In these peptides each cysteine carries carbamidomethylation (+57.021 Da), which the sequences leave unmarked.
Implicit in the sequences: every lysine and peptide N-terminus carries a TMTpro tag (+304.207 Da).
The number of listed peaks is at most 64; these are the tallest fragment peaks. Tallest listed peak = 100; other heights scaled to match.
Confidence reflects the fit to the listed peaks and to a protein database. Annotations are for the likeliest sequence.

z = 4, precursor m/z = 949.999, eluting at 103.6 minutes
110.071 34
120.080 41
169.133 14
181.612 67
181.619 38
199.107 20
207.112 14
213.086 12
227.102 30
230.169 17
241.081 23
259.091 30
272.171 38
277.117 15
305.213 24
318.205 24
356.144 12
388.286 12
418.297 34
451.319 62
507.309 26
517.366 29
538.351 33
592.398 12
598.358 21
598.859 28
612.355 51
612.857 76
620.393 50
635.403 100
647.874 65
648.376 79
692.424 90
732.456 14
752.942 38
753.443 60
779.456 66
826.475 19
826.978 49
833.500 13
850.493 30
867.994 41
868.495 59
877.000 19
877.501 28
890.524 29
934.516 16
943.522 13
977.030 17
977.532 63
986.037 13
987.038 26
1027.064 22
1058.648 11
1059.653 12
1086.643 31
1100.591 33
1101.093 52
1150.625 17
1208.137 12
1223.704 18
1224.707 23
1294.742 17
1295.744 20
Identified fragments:
635.403,y3
692.424,y4
648.376,b10++ isotope
612.857,b9++ isotope
779.456,y5
647.874,b10++
451.319,y1
753.443,b12++ isotope
868.495,b14-H2O++ isotope
612.355,b9++
867.994,b14-H2O++
120.080,immonium F
752.942,b12++
418.297,b1
110.071,immonium H
538.351,y2
1086.643,b8
850.493,y6
517.366,b2
890.524,b6
877.501,b14++ isotope
318.205,y3++
305.213,cleaved tag
1224.707,b9 isotope
1027.064,b17-NH3++
1295.744,b10 isotope
826.475,b13++
877.000,b14++
1223.704,b9
1294.742,b10
977.030,b16-H2O++
277.117,internal FE
732.456,b4
833.500,b5
986.037,b16++
1059.653,a8 isotope
1058.648,a8
Plausible peptides:
1. LVSQTGPVHAPIFTMSVEVDGNSFEASGPSK: firm
Modifications: only the fixed ones
Elemental formula: C156[13C]14H268N38[15N]4O53S
Calculated mass: 3795.9639 Da
Bond coverage: 18 of 30
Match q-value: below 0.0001
Protein match: Interleukin enhancer-binding factor 3 (ILF3, Q12906)
Position in protein: 420-450
Measured neutral mass: 3795.967 Da
Stretches of unproven order: S3-Q4, P7-V8, P11-I12, M15-S16, V17-E25

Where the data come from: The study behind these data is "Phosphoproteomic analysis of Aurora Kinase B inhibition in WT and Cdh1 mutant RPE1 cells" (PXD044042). The origin of the sample is Homo sapiens. Digestion: trypsin. Tandem mass spectra were obtained on Orbitrap Eclipse by means of HCD fragmentation.